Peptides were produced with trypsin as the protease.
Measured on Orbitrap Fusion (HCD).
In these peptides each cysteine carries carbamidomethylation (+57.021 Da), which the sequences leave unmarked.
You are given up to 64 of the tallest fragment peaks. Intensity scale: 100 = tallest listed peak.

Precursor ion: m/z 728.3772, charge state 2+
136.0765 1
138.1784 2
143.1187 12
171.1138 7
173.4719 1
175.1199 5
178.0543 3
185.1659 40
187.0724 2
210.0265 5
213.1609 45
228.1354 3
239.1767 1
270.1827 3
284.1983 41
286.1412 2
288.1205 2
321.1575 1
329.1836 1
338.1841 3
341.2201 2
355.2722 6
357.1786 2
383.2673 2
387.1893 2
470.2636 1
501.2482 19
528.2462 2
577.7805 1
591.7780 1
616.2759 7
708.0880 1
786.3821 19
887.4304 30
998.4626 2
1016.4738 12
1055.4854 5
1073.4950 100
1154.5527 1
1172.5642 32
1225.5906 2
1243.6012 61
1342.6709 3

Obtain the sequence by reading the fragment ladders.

The precursor's neutral mass is 1454.740 Da, given m/z 728.3772 and charge 2+.

The y-ion series, read from the C-terminus, with a start of 19.018 (water plus a proton):
y1 175.1199: +156.1021 = R
y2 338.1841: +163.0642 = Y
y3 501.2482: +163.0641 = Y
y4 616.2759: +115.0277 = D
y6 786.3821: +170.1062 = a gap that fits A + V, or G + L/I (order open)
y7 887.4304: +101.0483 = T
y8 1016.4738: +129.0434 = E
y9 1073.4950: +57.0212 = G
y10 1172.5642: +99.0692 = V
y11 1243.6012: +71.0370 = A
y12 1342.6709: +99.0697 = V
Last y ion to MH+: 113.08 = L/I

Reading from the N-terminal end, the b series starts at a proton (1.007):
b2 213.1609: +212.1536 = a gap that fits L/I + V (order open)
b3 284.1983: +71.0374 = A
b4 383.2673: +99.0690 = V

These steps get as far as LVAVGET<gap 170.1062>DYYR, leaving the gaps open. Any L could be I.

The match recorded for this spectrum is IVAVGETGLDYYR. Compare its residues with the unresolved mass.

- GL: calculated 170.106, observed 170.1062
Peptide mass: 1454.741 Da (calculated).

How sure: 99%
Marked peaks:
175.1199	y(1)
338.1841	y(2)
501.2482	y(3)
616.2759	y(4)
786.3821	y(6)
887.4304	y(7)
1016.4738	y(8)
1073.4950	y(9)
1172.5642	y(10)
1243.6012	y(11)
1342.6709	y(12)
213.1609	b(2)
284.1983	b(3)
383.2673	b(4)
321.1575	y(2)-17
998.4626	y(8)-18
1055.4854	y(9)-18
528.2462	y(9)-18^2
1154.5527	y(10)-18
577.7805	y(10)-18^2
1225.5906	y(11)-18
185.1659	a(2)
355.2722	a(4)
143.1187	int(VA-28)
171.1138	int(VA)
187.0724	int(GE)
228.1354	int(AVG)
270.1827	int(VAV)
286.1412	int(VGE)
288.1205	int(GET)
357.1786	int(AVGE)
387.1893	int(VGET)
136.0765	Imm-Y